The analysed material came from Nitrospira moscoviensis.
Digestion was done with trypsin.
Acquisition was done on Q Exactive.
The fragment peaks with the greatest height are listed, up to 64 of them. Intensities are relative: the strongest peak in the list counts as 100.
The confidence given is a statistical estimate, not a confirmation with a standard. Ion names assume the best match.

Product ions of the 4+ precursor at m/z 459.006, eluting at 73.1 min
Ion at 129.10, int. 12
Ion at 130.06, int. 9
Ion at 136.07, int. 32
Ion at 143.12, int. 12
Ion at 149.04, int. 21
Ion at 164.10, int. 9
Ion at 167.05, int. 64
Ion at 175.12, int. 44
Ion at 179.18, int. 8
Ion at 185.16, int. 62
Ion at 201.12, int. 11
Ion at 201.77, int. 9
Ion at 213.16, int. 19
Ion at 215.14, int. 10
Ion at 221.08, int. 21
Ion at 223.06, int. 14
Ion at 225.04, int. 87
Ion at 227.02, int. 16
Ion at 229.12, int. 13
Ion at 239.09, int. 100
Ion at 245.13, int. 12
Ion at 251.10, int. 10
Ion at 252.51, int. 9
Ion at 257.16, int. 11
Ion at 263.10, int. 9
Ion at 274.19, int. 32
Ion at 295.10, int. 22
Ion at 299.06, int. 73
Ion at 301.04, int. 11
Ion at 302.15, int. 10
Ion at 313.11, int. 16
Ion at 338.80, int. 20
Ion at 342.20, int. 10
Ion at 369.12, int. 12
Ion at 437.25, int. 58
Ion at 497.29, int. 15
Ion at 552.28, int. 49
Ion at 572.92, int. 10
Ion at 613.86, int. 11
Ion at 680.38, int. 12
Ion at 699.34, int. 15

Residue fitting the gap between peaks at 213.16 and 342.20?
The residue mass of glutamate (E) is 129.04, which matches the gap of 129.04.

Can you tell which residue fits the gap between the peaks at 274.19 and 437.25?
A gap of 163.06 fits tyrosine (Y), residue mass 163.06.

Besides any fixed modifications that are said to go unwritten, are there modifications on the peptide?
No, none.

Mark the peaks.
immonium Y 136.07 | y1 175.12 | a2 185.16 | b2 213.16 | y2-NH3 257.16 | y2 274.19 | int PFG 302.15 | b3 342.20 | y3 437.25 | y4 552.28 | y5 699.34

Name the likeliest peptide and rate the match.
LVELHKPFGLFDYVR
Estimated probability: 0.99

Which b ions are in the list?
b2 and b3.